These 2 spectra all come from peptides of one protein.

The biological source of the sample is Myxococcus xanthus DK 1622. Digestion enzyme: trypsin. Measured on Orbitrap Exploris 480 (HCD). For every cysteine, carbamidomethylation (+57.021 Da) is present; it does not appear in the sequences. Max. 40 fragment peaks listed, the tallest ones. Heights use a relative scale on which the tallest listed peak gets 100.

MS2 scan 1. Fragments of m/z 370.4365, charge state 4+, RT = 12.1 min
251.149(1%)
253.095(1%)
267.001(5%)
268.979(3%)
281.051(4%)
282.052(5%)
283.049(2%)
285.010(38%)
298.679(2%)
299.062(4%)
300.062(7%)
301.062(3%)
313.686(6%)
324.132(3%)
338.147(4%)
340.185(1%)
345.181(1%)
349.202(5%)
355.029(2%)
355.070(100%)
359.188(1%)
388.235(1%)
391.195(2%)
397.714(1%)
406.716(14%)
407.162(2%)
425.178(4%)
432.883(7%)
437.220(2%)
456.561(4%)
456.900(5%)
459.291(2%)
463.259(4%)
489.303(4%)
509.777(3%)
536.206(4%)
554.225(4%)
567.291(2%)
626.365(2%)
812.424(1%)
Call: AHESELDAHLQTK (prob. 0.99)
Ion assignments:
406.716  y7^2
313.686  y5^2
349.202  y6^2
338.147  b3
554.225  b5
463.259  y8^2
536.206  b5-18
489.303  y4
425.178  b4
324.132  DAH internal
626.365  y5
407.162  b4-18
397.714  y7-18^2
359.188  y3-17
812.424  y7

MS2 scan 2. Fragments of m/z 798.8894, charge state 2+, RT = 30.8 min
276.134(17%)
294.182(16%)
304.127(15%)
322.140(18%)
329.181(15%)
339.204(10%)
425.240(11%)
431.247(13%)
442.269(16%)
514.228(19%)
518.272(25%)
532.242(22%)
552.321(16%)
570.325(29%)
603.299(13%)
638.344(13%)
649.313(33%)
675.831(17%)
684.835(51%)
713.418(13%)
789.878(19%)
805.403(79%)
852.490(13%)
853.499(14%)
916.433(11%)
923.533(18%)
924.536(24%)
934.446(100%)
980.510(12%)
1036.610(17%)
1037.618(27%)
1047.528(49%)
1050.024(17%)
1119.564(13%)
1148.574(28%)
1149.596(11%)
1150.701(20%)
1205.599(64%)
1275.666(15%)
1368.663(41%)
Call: EVYGTIEGVMSHFK (prob. 0.99)
Ion assignments:
934.446  y8
805.403  y7
1205.599  y11
684.835  y12^2
1047.528  y9
1368.663  y12
649.313  y5
1148.574  y10
518.272  y4
532.242  b5-18
789.878  parent-18^2
322.140  YGT internal
675.831  y12-18^2
294.182  y2
304.127  YGT-18 internal
603.299  y11^2
916.433  y8-18

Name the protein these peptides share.
NADH-quinone oxidoreductase subunit D (nuoD, Q1D8S7).

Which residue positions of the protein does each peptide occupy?
AHESELDAHLQTK (18-30), EVYGTIEGVMSHFK (322-335).

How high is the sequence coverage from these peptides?
27 of its 415 residues (7%).